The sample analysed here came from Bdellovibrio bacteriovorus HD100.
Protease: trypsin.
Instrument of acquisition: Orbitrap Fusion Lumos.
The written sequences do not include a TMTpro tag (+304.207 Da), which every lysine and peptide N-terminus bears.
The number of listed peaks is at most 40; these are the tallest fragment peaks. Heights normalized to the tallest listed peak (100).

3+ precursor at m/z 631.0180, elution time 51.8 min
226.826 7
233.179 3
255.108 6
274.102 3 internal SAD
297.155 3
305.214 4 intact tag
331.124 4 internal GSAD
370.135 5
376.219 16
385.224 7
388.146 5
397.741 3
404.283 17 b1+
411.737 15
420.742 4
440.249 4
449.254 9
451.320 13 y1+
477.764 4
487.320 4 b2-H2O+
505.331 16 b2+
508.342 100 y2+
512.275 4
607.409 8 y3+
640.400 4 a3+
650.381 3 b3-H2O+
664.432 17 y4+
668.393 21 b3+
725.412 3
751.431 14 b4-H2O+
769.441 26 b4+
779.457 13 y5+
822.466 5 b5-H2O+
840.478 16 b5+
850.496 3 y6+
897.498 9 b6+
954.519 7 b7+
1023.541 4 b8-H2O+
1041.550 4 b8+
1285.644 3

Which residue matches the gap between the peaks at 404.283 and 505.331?
The residue matching the gap of 101.048 is threonine (T), residue mass 101.048.

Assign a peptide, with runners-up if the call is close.
1. VTYTAGGSADGVGK, firm, 99%

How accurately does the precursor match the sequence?
The calculated m/z equals 631.0187; accordingly, the error equals -1.2 ppm.